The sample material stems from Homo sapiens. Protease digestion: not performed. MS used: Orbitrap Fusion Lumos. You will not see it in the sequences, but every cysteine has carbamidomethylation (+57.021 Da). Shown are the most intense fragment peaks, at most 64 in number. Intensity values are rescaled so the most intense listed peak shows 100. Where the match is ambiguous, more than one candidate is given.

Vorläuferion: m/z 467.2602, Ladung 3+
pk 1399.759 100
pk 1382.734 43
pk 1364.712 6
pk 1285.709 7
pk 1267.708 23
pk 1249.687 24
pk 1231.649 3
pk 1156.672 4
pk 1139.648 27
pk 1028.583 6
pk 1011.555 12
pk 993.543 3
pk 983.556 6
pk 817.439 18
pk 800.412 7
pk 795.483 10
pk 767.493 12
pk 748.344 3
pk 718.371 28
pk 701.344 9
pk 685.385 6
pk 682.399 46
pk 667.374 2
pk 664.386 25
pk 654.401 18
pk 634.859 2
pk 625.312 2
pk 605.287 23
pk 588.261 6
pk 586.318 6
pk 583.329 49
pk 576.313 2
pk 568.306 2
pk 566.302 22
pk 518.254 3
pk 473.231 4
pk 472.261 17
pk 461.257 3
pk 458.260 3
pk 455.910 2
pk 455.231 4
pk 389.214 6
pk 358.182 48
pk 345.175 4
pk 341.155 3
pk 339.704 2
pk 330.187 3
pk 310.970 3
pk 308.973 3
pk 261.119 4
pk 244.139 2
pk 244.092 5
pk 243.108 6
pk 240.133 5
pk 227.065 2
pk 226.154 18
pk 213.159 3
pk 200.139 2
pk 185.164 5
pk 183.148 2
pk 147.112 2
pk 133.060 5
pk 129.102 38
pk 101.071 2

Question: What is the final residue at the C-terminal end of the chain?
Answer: Asparagine (N).

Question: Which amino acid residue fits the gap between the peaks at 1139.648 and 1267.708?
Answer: Difference 128.060, in line with glutamine (Q) (residue mass 128.059).

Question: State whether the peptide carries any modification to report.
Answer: No.

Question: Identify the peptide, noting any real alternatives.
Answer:
1) RSNPKVLSEKQN 99%

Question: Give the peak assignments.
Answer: 1399.759 -> precursor, 583.329 -> b5, 358.182 -> b3, 682.399 -> b6, 718.371 -> y6, 1139.648 -> b10, 664.386 -> b6-H2O, 1249.687 -> b11-H2O, 605.287 -> y5, 1267.708 -> b11, 566.302 -> b5-NH3, 654.401 -> a6, 226.154 -> int PK, 817.439 -> y7, 1011.555 -> b9, 795.483 -> b7, 701.344 -> y6-NH3, 800.412 -> y7-NH3, 389.214 -> y3, 588.261 -> y5-NH3, 243.108 -> y2-H2O, 983.556 -> a9, 133.060 -> y1, 244.092 -> y2-NH3, 185.164 -> int VL-CO, 345.175 -> int SEK, 261.119 -> y2, 455.231 -> b4, 473.231 -> int SEKQ, 213.159 -> int VL, 518.254 -> y4, 461.257 -> precursor-H2O+++, 993.543 -> b9-H2O, 458.260 -> int LSEK, 330.187 -> a3, 341.155 -> b3-NH3, 101.071 -> imm. Q, 244.139 -> b2

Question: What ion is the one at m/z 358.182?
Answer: Identity of m/z 358.182: b3 - the first 3 residues (RSN), charge 1+.

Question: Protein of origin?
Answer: rRNA-processing protein UTP23 homolog (UTP23, Q9BRU9), residues 234 to 245.

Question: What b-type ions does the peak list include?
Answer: b2, b3, b4, b5, b6, b7, b9, b10 and b11.